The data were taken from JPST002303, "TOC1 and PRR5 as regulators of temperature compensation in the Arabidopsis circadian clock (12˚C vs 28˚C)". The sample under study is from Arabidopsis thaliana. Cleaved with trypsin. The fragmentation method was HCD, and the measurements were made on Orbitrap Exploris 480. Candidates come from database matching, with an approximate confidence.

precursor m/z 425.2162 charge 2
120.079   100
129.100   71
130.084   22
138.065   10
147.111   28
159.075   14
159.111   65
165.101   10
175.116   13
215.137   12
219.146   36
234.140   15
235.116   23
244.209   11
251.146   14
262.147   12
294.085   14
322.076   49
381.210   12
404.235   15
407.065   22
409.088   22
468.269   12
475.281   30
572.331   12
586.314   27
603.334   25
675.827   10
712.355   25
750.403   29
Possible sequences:
#1 HPSFFSK	very high
Mods: none; Formula: C41H56N10O10; Mass error: -0.3 ppm; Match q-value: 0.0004; Observed mass: 848.418 Da; Residues whose order the peaks leave open: S3-F4
Interpreted peaks:
120.079 → imm F
129.100 → y1-H2O
130.084 → y1-NH3
147.111 → y1
234.140 → y2
235.116 → b2
381.210 → y3
712.355 → y6